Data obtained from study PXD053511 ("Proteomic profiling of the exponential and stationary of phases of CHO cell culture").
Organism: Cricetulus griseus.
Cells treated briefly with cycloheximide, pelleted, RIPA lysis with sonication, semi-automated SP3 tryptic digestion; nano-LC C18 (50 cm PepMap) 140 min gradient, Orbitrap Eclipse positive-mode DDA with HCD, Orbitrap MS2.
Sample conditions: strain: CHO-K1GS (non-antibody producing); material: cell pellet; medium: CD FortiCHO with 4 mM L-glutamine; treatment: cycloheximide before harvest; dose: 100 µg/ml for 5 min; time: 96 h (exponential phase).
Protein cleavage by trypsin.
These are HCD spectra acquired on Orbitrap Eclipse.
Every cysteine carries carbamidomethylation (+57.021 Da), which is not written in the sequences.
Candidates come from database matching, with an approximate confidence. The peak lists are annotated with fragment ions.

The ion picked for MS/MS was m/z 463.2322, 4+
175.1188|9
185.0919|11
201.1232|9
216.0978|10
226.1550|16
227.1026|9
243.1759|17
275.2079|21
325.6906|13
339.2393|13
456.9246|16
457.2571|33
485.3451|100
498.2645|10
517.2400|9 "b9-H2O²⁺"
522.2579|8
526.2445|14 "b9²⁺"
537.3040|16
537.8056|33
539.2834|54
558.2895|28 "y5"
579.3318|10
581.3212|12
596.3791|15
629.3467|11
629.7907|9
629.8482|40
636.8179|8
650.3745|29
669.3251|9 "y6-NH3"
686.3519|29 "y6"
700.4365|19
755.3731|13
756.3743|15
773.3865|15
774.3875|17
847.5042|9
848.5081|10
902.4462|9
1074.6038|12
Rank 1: EDKIHNAENIQPGEQK
How sure: low
Not ruled out: none close
Observed mass: 1848.900 Da
Probable co-eluting peptide: KPSPEFSQPLKK (3+, m/z 462.60): b2 226.1550, y2 275.2079, y4 485.3451, b5 539.2834, y6 700.4365, b7 773.3865, y7 847.5042